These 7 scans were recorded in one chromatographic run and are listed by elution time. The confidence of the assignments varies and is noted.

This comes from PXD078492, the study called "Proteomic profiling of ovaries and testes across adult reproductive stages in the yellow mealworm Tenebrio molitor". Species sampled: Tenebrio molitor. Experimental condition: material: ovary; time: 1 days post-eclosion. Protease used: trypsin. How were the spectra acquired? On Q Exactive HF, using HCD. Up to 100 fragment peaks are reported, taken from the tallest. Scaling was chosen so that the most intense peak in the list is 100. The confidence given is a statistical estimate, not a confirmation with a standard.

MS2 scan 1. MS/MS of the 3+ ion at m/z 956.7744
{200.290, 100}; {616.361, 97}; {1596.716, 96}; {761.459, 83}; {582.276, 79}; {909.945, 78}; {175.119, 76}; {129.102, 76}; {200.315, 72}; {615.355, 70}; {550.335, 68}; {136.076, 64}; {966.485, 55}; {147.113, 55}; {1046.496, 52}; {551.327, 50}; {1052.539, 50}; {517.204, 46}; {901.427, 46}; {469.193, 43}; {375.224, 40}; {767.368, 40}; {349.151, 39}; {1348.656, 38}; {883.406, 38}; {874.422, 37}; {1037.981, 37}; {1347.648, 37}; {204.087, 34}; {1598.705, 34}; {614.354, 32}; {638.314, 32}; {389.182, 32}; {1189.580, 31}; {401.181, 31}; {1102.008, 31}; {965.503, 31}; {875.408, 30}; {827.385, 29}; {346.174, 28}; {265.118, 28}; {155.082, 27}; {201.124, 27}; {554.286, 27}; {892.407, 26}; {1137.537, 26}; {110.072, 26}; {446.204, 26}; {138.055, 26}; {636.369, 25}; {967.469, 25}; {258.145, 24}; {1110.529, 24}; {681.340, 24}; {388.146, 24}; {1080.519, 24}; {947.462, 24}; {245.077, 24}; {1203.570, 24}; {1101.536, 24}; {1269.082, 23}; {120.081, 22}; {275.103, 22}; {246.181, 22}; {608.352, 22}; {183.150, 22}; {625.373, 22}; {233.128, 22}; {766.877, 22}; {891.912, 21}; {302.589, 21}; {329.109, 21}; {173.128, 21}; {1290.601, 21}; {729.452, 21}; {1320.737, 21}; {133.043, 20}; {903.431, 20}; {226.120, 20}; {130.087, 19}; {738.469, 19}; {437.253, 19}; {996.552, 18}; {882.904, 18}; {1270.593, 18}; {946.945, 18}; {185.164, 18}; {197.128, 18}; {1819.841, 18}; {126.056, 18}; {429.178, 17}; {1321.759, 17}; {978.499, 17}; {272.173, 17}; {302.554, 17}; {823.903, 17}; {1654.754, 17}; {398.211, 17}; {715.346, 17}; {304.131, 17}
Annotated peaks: y1 = 175.119; y3 = 437.253; y4 = 550.335; y8 = 965.503; y9 = 1052.539; y12 = 1347.648; y14++ = 766.877; y15++ = 823.903; y16++ = 874.422; y17++ = 909.945; y18++ = 966.485; y19++ = 1046.496; y20++ = 1110.529; y23++ = 1269.082; b4 = 388.146; y17-NH3++ = 901.427; y19-NH3++ = 1037.981; y20-H2O++ = 1101.536; y20-NH3++ = 1102.008; int PYQ = 389.182; int ATNN = 401.181; int QGPY = 446.204; H immonium = 110.072; C(cam) immonium = 133.043; Y immonium = 136.076; y12 isotope = 1348.656
Assignment: SDQGPYQC(cam)IATNNAGTHSSNVDIYVR selected as M+1 - 0.99
Chemical formula: C119H183N37O44S; Order taken from the database: S1-Q3, P5-Y6, N13-A14, G15-H17, S19-D22, Y24-V25

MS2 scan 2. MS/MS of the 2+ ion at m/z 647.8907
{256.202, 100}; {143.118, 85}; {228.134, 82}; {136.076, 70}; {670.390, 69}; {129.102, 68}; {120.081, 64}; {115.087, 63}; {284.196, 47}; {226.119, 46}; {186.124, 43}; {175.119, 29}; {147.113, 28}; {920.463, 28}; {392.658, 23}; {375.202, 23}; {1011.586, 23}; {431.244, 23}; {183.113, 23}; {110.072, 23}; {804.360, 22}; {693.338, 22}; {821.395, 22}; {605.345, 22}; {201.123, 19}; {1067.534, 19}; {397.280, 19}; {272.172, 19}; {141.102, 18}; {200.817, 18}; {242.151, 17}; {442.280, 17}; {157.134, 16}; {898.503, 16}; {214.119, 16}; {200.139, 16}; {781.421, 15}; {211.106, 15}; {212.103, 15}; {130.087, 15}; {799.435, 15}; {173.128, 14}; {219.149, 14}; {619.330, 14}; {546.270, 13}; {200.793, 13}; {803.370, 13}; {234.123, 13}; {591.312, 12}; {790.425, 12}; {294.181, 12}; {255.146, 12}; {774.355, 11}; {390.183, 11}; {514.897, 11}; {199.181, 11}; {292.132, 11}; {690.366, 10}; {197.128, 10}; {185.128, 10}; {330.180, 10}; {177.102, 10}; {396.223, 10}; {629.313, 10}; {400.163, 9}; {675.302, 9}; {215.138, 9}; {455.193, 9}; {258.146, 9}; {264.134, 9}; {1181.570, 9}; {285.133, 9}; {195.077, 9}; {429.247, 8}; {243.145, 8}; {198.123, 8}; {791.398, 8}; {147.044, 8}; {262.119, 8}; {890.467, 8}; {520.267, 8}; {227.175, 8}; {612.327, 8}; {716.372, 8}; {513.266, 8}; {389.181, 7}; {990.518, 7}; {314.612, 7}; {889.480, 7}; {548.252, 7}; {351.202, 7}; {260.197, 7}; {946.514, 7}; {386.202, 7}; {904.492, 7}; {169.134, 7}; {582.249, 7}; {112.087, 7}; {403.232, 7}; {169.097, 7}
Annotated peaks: y1 = 147.113; y3 = 403.232; y6 = 670.390; y7 = 799.435; y8 = 898.503; y9 = 1011.586; b2 = 284.196; b3 = 397.280; y1-H2O = 129.102; y1-NH3 = 130.087; y2-NH3 = 258.146; y3-NH3 = 386.202; y7-H2O = 781.421; a1 = 143.118; a2 = 256.202; int PGLQ = 396.223
Assignment: (cam)-LLLVEPGLQQK - 0.70

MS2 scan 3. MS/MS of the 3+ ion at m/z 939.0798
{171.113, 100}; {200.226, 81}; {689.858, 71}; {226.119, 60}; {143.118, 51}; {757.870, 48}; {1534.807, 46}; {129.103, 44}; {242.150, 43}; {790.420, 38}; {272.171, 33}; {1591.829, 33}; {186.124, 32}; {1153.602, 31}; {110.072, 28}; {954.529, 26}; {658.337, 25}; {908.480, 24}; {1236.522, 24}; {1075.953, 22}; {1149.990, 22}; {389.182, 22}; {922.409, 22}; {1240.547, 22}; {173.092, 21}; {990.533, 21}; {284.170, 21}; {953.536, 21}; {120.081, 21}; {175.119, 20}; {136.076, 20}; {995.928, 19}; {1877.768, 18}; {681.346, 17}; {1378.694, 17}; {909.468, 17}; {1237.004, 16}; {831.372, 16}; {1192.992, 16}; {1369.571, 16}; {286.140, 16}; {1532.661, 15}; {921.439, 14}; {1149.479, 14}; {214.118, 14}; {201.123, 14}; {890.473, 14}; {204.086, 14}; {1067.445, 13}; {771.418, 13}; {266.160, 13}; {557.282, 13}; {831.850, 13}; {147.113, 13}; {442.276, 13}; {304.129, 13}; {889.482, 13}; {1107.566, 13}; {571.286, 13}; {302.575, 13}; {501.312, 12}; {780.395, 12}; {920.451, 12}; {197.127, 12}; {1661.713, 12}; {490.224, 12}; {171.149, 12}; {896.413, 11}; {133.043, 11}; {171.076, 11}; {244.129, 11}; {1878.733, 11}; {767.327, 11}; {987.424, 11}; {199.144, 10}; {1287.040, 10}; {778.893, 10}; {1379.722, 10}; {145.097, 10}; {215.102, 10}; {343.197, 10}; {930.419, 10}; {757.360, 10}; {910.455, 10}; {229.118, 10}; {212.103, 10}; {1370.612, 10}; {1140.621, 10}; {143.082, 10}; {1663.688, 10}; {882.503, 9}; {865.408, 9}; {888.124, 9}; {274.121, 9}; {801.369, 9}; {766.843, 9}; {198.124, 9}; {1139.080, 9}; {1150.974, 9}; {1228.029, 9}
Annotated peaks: y1 = 147.113; y2 = 284.170; y4 = 557.282; y5 = 658.337; y6 = 771.418; y7 = 908.480; y10 = 1240.547; y12 = 1532.661; y12++ = 766.843; y13 = 1661.713; y13++ = 831.372; y15 = 1877.768; y16++ = 995.928; y17++ = 1075.953; y18++ = 1149.479; y19++ = 1192.992; y20++ = 1236.522; y21++ = 1287.040; b2 = 171.113; b3 = 242.150; b4 = 343.197; y1-H2O = 129.103; y2-H2O = 266.160; y7-H2O = 890.473; y16-NH3++ = 987.424; y17-NH3++ = 1067.445; a2 = 143.118; int AAT-H2O = 226.119; int AAT = 244.129; H immonium = 110.072; F immonium = 120.081; C(cam) immonium = 133.043; Y immonium = 136.076; y18++ isotope = 1149.990
Assignment: VAATSSFC(cam)LSEEYEC(cam)GDHLTC(cam)IHK selected as M+1 - 0.99
Chemical formula: C118H180N32O42S3; Order taken from the database: V1-A2, S10-E11, Y13-E14, C15-D17, C21-I22

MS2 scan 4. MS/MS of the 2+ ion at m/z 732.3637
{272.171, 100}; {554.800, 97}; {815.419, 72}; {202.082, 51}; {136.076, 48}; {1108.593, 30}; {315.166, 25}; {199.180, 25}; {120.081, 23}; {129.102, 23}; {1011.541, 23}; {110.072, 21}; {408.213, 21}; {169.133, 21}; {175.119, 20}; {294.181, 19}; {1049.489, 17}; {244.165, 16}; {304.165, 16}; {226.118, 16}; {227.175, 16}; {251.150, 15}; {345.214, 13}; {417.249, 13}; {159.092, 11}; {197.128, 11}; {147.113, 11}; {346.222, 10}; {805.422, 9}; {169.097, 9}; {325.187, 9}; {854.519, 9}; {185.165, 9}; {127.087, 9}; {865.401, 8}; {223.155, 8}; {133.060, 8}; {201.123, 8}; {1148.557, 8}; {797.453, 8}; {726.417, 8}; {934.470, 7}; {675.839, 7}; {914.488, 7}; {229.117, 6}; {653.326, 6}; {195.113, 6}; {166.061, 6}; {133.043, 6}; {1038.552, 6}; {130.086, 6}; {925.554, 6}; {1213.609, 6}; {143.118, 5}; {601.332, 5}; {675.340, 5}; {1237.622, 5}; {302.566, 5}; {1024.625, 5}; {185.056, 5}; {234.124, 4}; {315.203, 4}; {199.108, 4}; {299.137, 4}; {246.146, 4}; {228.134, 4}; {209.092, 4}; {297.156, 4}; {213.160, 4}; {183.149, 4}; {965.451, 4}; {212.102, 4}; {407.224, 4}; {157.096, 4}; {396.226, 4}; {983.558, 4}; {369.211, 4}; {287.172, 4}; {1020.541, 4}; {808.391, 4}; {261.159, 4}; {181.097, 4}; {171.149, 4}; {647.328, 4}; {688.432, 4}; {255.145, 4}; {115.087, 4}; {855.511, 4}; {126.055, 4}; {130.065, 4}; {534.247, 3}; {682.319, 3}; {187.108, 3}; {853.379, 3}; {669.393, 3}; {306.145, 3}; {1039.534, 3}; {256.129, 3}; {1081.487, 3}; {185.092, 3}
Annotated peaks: y1 = 175.119; y2 = 272.171; y5 = 601.332; y7 = 805.422; y8 = 934.470; y9 = 1049.489; y10 = 1148.557; b2 = 202.082; b3 = 315.166; y2-NH3 = 255.145; b2-NH3 = 185.056; b3-H2O = 297.156; b4-H2O = 396.226; a3 = 287.172; F immonium = 120.081
Assignment: SNLVDEGFLTDPR selected as M+1 - 0.99
Chemical formula: C63H99N17O23; Order taken from the database: S1-N2, G7-F8, L9-D11

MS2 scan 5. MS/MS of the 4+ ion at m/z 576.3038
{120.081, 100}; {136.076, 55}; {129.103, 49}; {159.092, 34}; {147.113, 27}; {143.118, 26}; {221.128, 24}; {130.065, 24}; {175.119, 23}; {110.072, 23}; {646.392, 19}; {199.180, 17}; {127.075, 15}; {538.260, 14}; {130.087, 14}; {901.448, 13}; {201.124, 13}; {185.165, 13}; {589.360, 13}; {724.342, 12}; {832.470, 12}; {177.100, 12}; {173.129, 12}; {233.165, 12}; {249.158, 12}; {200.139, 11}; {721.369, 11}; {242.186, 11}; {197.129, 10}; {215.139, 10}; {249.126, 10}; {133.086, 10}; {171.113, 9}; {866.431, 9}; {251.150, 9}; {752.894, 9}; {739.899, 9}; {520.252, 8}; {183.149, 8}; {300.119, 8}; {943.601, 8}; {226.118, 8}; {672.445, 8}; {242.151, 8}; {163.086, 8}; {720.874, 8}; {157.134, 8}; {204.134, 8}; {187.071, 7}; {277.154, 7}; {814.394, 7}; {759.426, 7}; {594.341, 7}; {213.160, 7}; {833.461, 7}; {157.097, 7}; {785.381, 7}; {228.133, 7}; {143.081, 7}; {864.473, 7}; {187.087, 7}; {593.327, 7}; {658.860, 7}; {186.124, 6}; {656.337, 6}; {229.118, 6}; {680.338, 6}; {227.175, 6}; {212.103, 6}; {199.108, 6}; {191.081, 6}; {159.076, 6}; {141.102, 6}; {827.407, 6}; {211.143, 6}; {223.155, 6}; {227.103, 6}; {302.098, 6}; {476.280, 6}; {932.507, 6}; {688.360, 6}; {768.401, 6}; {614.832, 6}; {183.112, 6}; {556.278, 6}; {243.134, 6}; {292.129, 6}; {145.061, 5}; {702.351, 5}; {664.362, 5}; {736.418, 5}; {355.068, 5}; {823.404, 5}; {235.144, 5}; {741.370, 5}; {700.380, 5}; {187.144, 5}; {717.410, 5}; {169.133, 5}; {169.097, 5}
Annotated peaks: y1 = 147.113; y6 = 672.445; y9 = 943.601; y13++ = 739.899; b2 = 251.150; b5 = 538.260; b6 = 724.342; b7 = 823.404; y1-H2O = 129.103; y1-NH3 = 130.087; b5-H2O = 520.252; a2 = 223.155; int AIG = 242.151; H immonium = 110.072; Y immonium = 136.076; W immonium = 159.092
Assignment: HIDTAWVYENESAIGQVLKK selected as M+1 - 0.85
Chemical formula: C104H161N27O32; Order taken from the database: H1-I2, D3-A5, Y8-E11, S12-I14, G15-K19

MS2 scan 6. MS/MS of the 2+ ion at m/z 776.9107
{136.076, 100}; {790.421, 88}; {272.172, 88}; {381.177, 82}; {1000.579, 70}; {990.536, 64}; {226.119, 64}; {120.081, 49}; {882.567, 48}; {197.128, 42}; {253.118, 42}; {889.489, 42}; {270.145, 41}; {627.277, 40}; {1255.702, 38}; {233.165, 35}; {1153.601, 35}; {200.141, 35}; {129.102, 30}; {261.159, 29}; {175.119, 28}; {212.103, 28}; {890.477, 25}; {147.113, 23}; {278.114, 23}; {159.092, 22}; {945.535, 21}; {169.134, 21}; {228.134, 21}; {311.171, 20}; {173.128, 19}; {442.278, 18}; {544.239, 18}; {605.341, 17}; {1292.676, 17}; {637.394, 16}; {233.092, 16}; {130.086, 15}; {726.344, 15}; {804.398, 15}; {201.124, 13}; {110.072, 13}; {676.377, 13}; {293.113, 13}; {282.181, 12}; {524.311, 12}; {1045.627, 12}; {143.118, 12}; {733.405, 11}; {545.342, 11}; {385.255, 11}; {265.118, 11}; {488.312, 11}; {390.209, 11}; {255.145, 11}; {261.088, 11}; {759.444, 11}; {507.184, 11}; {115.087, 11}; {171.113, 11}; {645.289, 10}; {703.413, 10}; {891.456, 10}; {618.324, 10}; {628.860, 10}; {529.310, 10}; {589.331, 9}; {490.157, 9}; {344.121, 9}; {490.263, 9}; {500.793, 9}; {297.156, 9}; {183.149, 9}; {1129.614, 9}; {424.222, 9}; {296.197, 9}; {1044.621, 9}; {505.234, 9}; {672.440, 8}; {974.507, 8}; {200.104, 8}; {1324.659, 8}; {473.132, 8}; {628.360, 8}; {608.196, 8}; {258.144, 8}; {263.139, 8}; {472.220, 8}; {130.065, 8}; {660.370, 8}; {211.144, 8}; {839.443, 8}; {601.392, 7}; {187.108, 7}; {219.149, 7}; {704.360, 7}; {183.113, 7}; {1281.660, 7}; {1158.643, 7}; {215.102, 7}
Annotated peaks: y1 = 147.113; y4 = 488.312; y5 = 601.392; y8 = 882.567; y9 = 1045.627; b2 = 278.114; b4 = 507.184; y1-H2O = 129.102; y1-NH3 = 130.086; b2-NH3 = 261.088; b4-NH3 = 490.157; Y immonium = 136.076
Assignment: YNNDYPIAIELVK selected as M+1 - 0.90
Chemical formula: C72H110N16O22; Order taken from the database: Y1-N2, N3-D4, P6-A8, E10-V12

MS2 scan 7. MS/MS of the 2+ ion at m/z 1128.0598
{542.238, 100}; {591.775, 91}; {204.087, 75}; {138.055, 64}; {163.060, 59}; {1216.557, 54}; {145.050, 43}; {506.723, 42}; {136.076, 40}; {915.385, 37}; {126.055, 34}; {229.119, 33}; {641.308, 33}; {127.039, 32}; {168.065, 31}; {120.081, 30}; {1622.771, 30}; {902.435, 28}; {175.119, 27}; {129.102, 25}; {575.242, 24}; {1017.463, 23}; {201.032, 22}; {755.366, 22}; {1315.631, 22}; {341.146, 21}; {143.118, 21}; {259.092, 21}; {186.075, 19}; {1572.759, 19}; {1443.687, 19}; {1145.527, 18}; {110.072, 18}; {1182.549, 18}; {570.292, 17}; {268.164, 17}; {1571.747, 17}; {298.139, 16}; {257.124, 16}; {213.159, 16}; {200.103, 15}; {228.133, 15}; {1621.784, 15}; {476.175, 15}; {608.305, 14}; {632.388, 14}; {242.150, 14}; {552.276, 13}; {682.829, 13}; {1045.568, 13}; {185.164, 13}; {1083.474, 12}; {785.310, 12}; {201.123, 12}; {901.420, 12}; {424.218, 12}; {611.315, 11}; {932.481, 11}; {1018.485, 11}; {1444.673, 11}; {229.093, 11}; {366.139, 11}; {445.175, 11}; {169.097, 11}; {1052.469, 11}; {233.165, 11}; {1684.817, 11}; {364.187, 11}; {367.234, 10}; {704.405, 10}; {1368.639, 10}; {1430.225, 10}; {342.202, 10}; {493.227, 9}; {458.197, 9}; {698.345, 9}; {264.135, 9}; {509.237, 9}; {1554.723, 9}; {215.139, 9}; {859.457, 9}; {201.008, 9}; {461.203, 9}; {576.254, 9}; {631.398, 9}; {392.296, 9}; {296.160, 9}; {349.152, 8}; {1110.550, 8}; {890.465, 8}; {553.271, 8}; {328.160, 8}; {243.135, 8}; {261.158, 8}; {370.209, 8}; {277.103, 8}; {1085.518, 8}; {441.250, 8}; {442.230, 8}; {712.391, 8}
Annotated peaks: y1 = 175.119; y5 = 611.315; y6 = 698.345; y7 = 755.366; y8 = 902.435; y9 = 1017.463; y10 = 1145.527; y11 = 1216.557; y12 = 1315.631; y13 = 1443.687; y14 = 1571.747; y15 = 1684.817; b2 = 243.135; b4 = 442.230; b5 = 570.292; y14-NH3 = 1554.723; b3-H2O = 296.160; b4-H2O = 424.218; b5-H2O = 552.276; a2 = 215.139; int AQQ = 328.160; int QQI = 370.209; F immonium = 120.081; Y immonium = 136.076; y14 isotope = 1572.759
Assignment: ELAQQIQQVAQDFGSSSYVR selected as M+1 - 0.99
Chemical formula: C97H152N28O34; Order taken from the database: E1-L2, A3-Q4, S16-V19